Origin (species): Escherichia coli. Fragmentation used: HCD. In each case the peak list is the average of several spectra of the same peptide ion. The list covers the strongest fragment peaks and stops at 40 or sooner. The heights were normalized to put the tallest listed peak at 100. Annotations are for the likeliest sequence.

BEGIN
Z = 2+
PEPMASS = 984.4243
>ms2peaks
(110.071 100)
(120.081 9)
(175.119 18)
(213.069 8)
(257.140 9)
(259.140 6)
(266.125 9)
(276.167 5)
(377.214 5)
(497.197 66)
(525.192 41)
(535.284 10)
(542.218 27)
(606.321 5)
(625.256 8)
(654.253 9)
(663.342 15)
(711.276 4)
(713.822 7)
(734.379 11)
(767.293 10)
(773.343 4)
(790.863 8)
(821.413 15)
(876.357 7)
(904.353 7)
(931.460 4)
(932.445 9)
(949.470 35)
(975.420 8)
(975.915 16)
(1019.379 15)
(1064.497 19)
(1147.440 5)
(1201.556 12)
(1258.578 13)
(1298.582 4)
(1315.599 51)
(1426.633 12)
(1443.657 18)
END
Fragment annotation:
y1+	175.119
y2+	276.167
y3+	377.214
y5+	535.284
y6+	606.321
y7+	663.342
y8+	734.379
y9+	821.413
y10+	949.470
y11+	1064.497
y12+	1201.556
y13+	1258.578
y14+	1315.599
y15+	1443.657
y16++	790.863
b4+	525.192
b7+	767.293
b8+	904.353
b9+	1019.379
b10+	1147.440
y2-NH3+	259.140
y10-H2O+	931.460
y10-NH3+	932.445
y14-NH3+	1298.582
y15-NH3+	1426.633
y15-NH3++	713.822
a2+	213.069
a4+	497.197
a8+	876.357
precursor-H2O++	975.420
precursor-NH3++	975.915
int(HQ)	266.125
imm(H)	110.071
imm(F)	120.081
Peptide matches:
1. C(pyrocam)PFHQGGHDQSAGAGTTTR	almost certain
PTMs: cyclised carbamidomethylation on C1; Calculated mass: 1966.8340 Da; Share of listed intensity explained: 91%; Bonds covered: 15 of 18